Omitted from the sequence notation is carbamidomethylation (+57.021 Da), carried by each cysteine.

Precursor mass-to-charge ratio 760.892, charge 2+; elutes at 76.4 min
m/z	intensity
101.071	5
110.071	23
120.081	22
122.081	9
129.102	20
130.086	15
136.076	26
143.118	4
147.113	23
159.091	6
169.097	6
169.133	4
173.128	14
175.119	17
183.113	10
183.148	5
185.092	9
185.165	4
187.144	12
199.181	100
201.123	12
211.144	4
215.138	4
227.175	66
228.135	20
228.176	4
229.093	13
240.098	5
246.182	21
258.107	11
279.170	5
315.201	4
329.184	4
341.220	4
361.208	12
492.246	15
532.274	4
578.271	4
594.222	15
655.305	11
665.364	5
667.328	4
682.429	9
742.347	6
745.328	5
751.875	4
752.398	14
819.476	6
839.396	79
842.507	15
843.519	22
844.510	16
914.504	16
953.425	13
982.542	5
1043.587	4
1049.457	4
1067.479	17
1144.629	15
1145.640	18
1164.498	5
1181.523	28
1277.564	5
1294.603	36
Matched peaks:
147.113: y1
246.182: y2
361.208: y3
492.246: y4
655.305: y5
742.347: y6
839.396: y7
953.425: y8
1067.479: y9
1181.523: y10
1294.603: y11
227.175: b2
129.102: y1-H2O
130.086: y1-NH3
1049.457: y9-H2O
1164.498: y10-NH3
1277.564: y11-NH3
665.364: b6-NH3
199.181: a2
185.092: internal-PS
228.135: internal-LN
229.093: internal-NN
341.220: internal-ILN
594.222: internal-PSYMD
136.076: Y immonium
Hits: {"IILNNNPSYMDVK": 0.99}
Share of listed intensity explained: 62%; Protein: Microsomal triglyceride transfer protein large subunit (MTTP, P55157); Location: 546-558

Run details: Taxonomy: Homo sapiens. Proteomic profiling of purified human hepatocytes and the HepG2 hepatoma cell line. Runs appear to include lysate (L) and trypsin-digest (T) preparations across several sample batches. Recorded for this sample: method: Q Exactive, LC-MS/MS. These are HCD spectra.